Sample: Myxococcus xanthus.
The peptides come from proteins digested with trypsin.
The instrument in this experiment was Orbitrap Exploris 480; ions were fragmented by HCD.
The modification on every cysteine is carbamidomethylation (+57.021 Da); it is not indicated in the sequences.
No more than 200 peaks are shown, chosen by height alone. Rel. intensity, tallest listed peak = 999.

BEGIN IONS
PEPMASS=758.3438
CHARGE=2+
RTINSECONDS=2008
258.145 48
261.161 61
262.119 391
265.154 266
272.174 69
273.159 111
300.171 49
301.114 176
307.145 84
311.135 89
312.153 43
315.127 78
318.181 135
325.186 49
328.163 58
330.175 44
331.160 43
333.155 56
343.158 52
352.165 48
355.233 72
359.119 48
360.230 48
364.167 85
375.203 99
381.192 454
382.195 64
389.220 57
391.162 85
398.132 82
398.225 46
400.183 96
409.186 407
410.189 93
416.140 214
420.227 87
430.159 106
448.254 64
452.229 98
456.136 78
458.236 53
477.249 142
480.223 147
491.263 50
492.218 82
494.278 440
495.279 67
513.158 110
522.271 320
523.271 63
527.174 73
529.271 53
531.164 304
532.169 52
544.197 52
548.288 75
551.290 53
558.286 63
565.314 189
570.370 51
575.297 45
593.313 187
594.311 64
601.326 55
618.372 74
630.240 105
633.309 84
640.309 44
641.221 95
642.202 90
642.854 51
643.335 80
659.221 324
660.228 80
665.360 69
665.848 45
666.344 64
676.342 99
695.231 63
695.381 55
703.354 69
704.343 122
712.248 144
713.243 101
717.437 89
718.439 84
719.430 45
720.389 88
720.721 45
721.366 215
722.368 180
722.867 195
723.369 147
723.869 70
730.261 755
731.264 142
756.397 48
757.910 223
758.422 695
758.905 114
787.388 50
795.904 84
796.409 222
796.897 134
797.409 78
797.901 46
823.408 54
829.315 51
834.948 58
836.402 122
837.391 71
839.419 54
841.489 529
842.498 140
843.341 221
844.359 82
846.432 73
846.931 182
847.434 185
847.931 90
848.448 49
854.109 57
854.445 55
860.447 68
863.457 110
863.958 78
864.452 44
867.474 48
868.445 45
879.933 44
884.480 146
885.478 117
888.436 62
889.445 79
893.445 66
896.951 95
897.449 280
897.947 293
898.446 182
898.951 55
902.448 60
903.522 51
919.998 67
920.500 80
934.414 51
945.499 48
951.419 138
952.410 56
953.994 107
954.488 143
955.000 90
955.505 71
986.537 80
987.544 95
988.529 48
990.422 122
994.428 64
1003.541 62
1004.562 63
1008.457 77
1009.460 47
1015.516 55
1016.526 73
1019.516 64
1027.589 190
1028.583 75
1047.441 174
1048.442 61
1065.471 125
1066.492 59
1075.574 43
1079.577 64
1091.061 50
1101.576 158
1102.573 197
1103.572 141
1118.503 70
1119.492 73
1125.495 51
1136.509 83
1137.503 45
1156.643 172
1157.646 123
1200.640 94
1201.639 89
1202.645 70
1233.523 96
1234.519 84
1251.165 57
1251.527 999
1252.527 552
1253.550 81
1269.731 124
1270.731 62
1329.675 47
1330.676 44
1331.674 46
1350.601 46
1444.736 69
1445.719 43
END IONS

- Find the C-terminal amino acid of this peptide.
  Phenylalanine [F].

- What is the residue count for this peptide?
  The peptide has 15 residues.

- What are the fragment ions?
  265.154 → y2 +VF
994.428 → y10
262.119 → b3 +GFG
409.186 → b4 +F
522.271 → b5 +I
593.313 → b6 +A
721.366 → b7 +Q
836.402 → b8 +D
951.419 → b9 +D
1008.457 → b10 +G
1065.471 → b11 +G
1136.509 → b12 +A
1251.527 → b13 +D
1350.601 → b14 +V
575.297 → b6-18
703.354 → b7-18
704.343 → b7-17
934.414 → b9-17
990.422 → b10-18
1047.441 → b11-18
1118.503 → b12-18
1119.492 → b12-17
1233.523 → b13-18
381.192 → a4
494.278 → a5
565.314 → a6
301.114 → internal DGGA
315.127 → internal AQD
318.181 → internal GFI
352.165 → internal FGF
359.119 → internal QDD
389.220 → internal GFIA
416.140 → internal QDDG
430.159 → internal AQDD
382.195 → a4 13C
410.189 → b4 13C
495.279 → a5 13C
523.271 → b5 13C
594.311 → b6 13C
722.368 → b7 13C
723.369 → b7 13C2
1009.460 → b10 13C
1048.442 → b11-18 13C
1137.503 → b12 13C
1234.519 → b13-18 13C
1252.527 → b13 13C

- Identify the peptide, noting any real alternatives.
  GFGFIAQDDGGADVF - almost certain, 99%

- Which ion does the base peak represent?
  The peak at m/z 1251.527 is assigned to b13, which represents the first 13 residues (GFGFIAQDDGGAD), charge 1+.

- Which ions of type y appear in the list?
  y2 and y10.